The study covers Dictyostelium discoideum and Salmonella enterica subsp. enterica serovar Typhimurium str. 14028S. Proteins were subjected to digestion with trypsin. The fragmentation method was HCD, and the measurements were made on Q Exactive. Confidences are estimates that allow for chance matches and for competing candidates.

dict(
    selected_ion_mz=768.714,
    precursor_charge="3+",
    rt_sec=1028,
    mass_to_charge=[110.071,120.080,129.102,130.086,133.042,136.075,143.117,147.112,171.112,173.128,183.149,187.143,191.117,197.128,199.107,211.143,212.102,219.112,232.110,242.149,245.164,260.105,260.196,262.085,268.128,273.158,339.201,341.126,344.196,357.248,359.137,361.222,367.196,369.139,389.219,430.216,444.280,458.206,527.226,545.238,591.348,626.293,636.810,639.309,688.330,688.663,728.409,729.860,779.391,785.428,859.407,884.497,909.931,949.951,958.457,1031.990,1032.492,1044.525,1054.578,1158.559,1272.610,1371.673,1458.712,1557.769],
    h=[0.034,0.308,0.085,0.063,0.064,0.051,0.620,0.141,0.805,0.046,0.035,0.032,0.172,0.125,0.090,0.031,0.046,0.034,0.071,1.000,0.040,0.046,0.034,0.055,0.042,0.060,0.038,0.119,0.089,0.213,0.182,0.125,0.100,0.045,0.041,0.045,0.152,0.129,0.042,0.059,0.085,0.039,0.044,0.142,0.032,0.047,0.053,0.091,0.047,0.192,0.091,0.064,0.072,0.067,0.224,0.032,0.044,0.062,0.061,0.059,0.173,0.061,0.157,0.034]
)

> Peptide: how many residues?
Length: 21 residues.

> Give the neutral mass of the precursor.
Computed: 2303.120 Da. Method: (m/z − 1.00728) × 3.

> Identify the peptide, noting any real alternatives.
{"GIAFPTC(cam)VSVNNC(cam)VGHFSPLK": "almost certain, 99%"}

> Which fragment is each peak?
110.071 (imm. H), 120.080 (imm. F), 129.102 (y1-H2O), 130.086 (y1-NH3), 133.042 (imm. C(cam)), 143.117 (a2), 147.112 (y1), 171.112 (b2), 183.149 (internal-PL-CO), 191.117 (internal-AF-CO), 199.107 (internal-PT), 211.143 (internal-PL), 219.112 (internal-AF), 232.110 (internal-C(cam)V-CO), 242.149 (b3), 260.105 (internal-C(cam)V), 260.196 (y2), 262.085 (internal-TC(cam)), 341.126 (internal-PTC(cam)-H2O), 357.248 (y3), 359.137 (internal-PTC(cam)), 361.222 (a4), 389.219 (b4), 444.280 (y4), 458.206 (internal-PTC(cam)V), 545.238 (internal-PTC(cam)VS), 591.348 (y5), 636.810 (y11²⁺), 688.330 (y18³⁺), 688.663 (y18³⁺ M+1), 728.409 (y6), 729.860 (y13²⁺), 779.391 (y14²⁺), 785.428 (y7), 859.407 (y15²⁺), 884.497 (y8), 909.931 (y16²⁺), 949.951 (y17-NH3²⁺), 958.457 (y17²⁺), 1031.990 (y18²⁺), 1032.492 (y18²⁺ M+1), 1044.525 (y9), 1158.559 (y10), 1272.610 (y11), 1371.673 (y12), 1458.712 (y13), 1557.769 (y14)